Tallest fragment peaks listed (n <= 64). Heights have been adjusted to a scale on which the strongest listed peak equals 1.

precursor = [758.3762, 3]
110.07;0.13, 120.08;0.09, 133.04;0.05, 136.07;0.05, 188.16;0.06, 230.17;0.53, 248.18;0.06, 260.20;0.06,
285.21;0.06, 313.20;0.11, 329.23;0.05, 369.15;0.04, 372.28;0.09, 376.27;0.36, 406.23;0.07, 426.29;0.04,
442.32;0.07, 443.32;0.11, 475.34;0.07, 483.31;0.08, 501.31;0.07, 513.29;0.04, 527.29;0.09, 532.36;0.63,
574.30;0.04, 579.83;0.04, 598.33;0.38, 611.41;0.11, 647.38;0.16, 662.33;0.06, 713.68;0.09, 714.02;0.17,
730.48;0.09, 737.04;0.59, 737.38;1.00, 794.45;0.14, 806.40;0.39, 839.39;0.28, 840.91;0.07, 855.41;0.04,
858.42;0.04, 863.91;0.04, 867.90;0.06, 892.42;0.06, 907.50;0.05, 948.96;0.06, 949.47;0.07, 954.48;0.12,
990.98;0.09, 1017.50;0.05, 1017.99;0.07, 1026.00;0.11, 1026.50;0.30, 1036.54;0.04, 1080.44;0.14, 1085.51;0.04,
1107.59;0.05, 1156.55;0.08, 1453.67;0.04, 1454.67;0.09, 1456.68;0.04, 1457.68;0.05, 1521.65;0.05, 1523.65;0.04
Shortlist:
1) (+229.16)-M(+15.99)LGN(+0.98)GRLEAMC(+57.02)FDGVK(+229.16) 0.99
Mods: a TMT 6/10/11-plex tag on the N-terminus, oxidation on M1, deamidation on N4, carbamidomethylation on C11 and a TMT 6/10/11-plex tag on K16
Chemical formula: C91[13C]8H163N23[15N]2O29S3
Calculated mass: 2272.1420 Da
Mass error: -15.5 ppm
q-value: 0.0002
Protein match: Eukaryotic translation initiation factor 1A, X-chromosomal (Eif1ax, Q8BMJ3)
Residues: 41-56
Protein's organism: Mus musculus
Observed mass: 2272.107 Da
Residues the ladder does not order: G5-E8
Ion assignments:
110.07;0.13 ?, 120.08;0.09 immonium F, 133.04;0.05 immonium C(cam), 136.07;0.05 ?, 188.16;0.06 ?, 230.17;0.53 cleaved tag, 248.18;0.06 ?, 260.20;0.06 ?,
285.21;0.06 ?, 313.20;0.11 ?, 329.23;0.05 ?, 369.15;0.04 ?, 372.28;0.09 ?, 376.27;0.36 y1, 406.23;0.07 ?, 426.29;0.04 b2-64,
442.32;0.07 ?, 443.32;0.11 ?, 475.34;0.07 y2, 483.31;0.08 b3-64, 501.31;0.07 ?, 513.29;0.04 ?, 527.29;0.09 ?, 532.36;0.63 y3,
574.30;0.04 ?, 579.83;0.04 ?, 598.33;0.38 b4-64, 611.41;0.11 ?, 647.38;0.16 y4, 662.33;0.06 b4, 713.68;0.09 ?, 714.02;0.17 ?,
730.48;0.09 ?, 737.04;0.59 precursor-64(3+), 737.38;1.00 precursor-64(3+) 13C, 794.45;0.14 y5, 806.40;0.39 y12(2+), 839.39;0.28 ?, 840.91;0.07 ?, 855.41;0.04 y13-17(2+),
858.42;0.04 b6-17, 863.91;0.04 y13(2+), 867.90;0.06 ?, 892.42;0.06 y14(2+), 907.50;0.05 ?, 948.96;0.06 y15(2+), 949.47;0.07 y15(2+) 13C, 954.48;0.12 y6,
990.98;0.09 ?, 1017.50;0.05 ?, 1017.99;0.07 ?, 1026.00;0.11 ?, 1026.50;0.30 ?, 1036.54;0.04 ?, 1080.44;0.14 ?, 1085.51;0.04 y7,
1107.59;0.05 ?, 1156.55;0.08 y8, 1453.67;0.04 ?, 1454.67;0.09 ?, 1456.68;0.04 ?, 1457.68;0.05 ?, 1521.65;0.05 ?, 1523.65;0.04 ?

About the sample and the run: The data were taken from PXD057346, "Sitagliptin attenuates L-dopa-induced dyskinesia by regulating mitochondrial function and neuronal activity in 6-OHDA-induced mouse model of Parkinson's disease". The sample derives from Mus musculus. Sample conditions: run type: fraction series; material: striatum; mixed conditions: vehicle + L-dopa and sitagliptin + L-dopa; fraction: fraction 01. Enzymatic digestion was performed using trypsin. For these measurements the instrument was Orbitrap Exploris 240 and fragmentation was done by HCD.